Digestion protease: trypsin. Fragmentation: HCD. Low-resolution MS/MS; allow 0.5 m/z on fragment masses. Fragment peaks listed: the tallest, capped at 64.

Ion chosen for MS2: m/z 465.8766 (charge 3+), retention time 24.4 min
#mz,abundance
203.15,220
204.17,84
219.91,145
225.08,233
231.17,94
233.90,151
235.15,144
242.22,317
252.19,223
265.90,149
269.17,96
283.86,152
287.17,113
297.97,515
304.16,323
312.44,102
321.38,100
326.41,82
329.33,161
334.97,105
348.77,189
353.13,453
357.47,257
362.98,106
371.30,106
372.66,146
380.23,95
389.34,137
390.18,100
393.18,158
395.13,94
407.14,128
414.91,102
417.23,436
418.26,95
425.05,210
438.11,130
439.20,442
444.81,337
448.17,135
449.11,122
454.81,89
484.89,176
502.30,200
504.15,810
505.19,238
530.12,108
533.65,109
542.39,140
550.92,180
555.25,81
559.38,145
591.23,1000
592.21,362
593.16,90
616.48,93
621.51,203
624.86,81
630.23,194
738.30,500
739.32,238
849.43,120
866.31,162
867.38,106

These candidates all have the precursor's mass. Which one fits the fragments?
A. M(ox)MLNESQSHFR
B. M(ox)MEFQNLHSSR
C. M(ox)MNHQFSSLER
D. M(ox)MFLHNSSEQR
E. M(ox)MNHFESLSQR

Option C. Matched fragment ions of the b and y series: 3 for A, 5 for B, 14 for C, 3 for D and 10 for E.

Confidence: probable
Not ruled out: MM(ox)NHQFSSLER | unlikely
Peak assignments for the first candidate: 304.16 is y2, 417.23 is y3, 504.15 is y4, 591.23 is y5, 738.30 is y6, 866.31 is y7, 502.30 is y8++, 559.38 is y9++, 624.86 is y10++, 393.18 is b3, 530.12 is b4, 418.26 is y3 M+1, 505.19 is y4 M+1, 592.21 is y5 M+1, 739.32 is y6 M+1, 867.38 is y7 M+1